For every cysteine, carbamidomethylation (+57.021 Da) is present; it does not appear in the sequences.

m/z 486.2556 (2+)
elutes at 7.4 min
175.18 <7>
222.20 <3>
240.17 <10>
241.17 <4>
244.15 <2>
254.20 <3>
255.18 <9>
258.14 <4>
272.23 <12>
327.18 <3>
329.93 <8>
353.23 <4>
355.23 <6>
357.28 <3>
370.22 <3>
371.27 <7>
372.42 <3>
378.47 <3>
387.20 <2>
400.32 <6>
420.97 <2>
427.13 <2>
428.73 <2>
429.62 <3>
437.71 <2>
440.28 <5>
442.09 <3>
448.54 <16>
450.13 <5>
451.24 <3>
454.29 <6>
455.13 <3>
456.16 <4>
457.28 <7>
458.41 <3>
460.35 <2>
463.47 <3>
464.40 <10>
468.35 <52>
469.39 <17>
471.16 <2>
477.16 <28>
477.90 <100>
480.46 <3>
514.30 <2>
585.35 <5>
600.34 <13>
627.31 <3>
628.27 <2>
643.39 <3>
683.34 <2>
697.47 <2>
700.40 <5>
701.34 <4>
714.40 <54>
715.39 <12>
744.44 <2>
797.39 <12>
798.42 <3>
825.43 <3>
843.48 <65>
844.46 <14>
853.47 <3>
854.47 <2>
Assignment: KDRDGRPQ
Estimated probability: 40%
Alternative assignments: PCISLEPR, 15%; ARTEGGQPR, 5%
Different peptides fit this precursor.
Peak assignments for the first candidate: 843.48 is y7; 477.16 is precursor-H2O²⁺; 844.46 is y7 iso1; 457.28 is y4; 440.28 is y4-NH3; 458.41 is y4 iso1

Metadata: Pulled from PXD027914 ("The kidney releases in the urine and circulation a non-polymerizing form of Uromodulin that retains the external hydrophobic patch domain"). This one is from Homo sapiens. Sample details: method: Orbitrap Fusion Lumos, chymotrypsin digest, CID. Proteins were proteolysed with chymotrypsin. Method used for fragmentation: CID. Expect fragment mass errors of up to 0.5 m/z.